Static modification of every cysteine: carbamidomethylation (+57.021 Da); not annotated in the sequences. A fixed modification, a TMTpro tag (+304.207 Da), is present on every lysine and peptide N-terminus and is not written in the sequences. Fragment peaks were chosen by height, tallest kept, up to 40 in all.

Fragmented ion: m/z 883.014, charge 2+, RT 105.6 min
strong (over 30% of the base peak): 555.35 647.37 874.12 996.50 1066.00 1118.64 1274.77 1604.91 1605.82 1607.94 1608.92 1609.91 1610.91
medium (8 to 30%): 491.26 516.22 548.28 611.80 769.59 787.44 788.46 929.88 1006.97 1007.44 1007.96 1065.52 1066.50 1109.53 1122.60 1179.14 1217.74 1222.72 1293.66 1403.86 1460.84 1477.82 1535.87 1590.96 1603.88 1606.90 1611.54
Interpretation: GEGVGYELLALALR
Match probability: 99%
Could also be: none in contention
Modified residues: only the fixed ones
Calculated mass: 1764.0106 Da
Bond coverage: 10 of 13
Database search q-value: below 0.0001
Order not fixed by the main ion series: G5-E7, L11-A12
Fragment ions:
  1274.77 y12
  1118.64 y10
  647.37 b4
  874.12 parent-H2O^2
  996.50 b7
  1293.66 b10
  1109.53 b8
  1403.86 y13
  1477.82 b12
  491.26 b2
  769.59 y7
  1590.96 b13
  1217.74 y11
  1222.72 b9
  548.28 b3

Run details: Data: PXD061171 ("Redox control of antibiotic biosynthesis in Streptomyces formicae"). Material from Streptomyces formicae was analysed. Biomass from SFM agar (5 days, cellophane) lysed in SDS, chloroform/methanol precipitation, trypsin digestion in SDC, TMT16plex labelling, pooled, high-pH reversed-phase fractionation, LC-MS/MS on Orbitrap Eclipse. Conditions of this sample: material: whole-cell biomass; medium: SFM agar; time: 5 days growth. Digested with trypsin. The fragmentation method was CID, and the measurements were made on Orbitrap Eclipse. Fragment masses are of low resolution, good to about 0.5 m/z.